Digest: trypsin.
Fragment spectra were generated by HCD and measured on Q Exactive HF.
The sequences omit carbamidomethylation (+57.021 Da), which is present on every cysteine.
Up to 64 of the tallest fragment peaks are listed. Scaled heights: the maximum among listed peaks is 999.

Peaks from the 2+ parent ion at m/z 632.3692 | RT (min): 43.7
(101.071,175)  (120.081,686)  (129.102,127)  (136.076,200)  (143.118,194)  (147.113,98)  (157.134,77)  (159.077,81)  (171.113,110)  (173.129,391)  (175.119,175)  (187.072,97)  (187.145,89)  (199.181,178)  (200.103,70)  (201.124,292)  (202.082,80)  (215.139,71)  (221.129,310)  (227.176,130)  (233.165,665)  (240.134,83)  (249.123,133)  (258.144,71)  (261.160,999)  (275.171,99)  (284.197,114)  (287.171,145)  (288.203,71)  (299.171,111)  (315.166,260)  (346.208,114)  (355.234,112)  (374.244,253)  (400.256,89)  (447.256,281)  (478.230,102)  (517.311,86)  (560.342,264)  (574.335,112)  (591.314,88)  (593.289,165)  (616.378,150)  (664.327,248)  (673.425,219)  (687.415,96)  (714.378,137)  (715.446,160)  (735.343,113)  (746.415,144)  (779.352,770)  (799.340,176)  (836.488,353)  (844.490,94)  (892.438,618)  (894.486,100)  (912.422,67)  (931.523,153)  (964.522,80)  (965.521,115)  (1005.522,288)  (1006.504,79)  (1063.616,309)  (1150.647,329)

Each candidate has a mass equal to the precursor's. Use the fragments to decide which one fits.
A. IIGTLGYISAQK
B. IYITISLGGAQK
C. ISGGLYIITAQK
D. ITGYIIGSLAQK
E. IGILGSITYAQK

The peptide is ISGGLYIITAQK (C). Match counts for b and y ions: 6 for A, 5 for B, 13 for C, 5 for D and 6 for E.

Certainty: secure
Peak identities:
a2	173.129
y7	836.488
y11	1150.647
y10	1063.616
b2	201.124
y4	447.256
y5	560.342
b4	315.166
y6	673.425
immonium Y	136.076
immonium Q	101.071
a4	287.171
y1-H2O	129.102
y3	346.208
y2	275.171
y1	147.113
b6	591.314
b3-H2O	240.134
internal-SGG	202.082
b3	258.144